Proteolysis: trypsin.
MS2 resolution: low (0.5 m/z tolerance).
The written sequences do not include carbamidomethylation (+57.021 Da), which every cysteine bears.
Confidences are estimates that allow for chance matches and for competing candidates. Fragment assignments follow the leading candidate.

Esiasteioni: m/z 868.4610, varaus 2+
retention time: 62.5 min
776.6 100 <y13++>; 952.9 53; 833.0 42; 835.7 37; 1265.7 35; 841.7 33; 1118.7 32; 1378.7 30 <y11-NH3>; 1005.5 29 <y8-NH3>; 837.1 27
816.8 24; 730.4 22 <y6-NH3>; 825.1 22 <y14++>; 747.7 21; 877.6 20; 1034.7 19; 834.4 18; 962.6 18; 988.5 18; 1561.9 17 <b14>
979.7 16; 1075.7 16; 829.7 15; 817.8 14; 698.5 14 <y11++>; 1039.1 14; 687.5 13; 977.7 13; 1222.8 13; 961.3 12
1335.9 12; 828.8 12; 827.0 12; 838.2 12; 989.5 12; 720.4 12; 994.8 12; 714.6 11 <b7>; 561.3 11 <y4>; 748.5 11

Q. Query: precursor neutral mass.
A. Evaluating 2 × (m/z − 1.00728) gives 1734.907 Da.

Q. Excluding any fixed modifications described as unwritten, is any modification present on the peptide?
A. No, none to report.

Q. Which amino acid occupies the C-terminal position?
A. Arginine, symbol R.

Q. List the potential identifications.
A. SPGVLFLQFGEETRR [99%]